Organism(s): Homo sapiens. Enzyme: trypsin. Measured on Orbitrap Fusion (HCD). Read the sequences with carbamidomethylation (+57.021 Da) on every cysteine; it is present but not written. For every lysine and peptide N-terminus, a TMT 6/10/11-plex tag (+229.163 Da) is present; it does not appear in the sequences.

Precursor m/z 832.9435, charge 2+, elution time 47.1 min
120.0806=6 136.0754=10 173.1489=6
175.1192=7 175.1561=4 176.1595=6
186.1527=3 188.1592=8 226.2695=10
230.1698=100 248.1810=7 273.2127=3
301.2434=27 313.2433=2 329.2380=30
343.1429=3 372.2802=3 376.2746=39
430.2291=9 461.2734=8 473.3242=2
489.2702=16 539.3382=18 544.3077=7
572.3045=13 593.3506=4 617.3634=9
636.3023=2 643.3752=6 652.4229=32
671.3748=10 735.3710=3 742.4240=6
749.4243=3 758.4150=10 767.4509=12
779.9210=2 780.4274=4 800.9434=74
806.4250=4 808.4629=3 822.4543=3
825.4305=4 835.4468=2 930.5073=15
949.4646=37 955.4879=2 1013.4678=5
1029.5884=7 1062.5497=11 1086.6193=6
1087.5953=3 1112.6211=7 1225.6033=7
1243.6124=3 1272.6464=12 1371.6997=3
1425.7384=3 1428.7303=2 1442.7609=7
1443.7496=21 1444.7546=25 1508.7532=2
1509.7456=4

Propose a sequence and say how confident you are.
VCM[+15.9949]VYDLYK [high]

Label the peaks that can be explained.
* 136.0754 = imm. Y
* 230.1698 = cleaved tag
* 301.2434 = a1
* 329.2380 = b1
* 376.2746 = y1
* 461.2734 = a2
* 489.2702 = b2
* 539.3382 = y2
* 572.3045 = b3-CH4SO
* 636.3023 = b3
* 652.4229 = y3
* 671.3748 = b4-CH4SO
* 735.3710 = b4
* 767.4509 = y4
* 800.9434 = precursor-CH4SO^2+
* 930.5073 = y5
* 949.4646 = b6-CH4SO
* 1013.4678 = b6
* 1029.5884 = y6
* 1062.5497 = b7-CH4SO
* 1112.6211 = y7-CH4SO
* 1225.6033 = b8-CH4SO
* 1272.6464 = y8-CH4SO

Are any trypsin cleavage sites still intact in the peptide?
Missed sites: 0.

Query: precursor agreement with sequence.
Calculation gives m/z 832.9432, hence an error of +0.3 ppm.

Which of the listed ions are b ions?
b1, b2, b3, b4 and b6.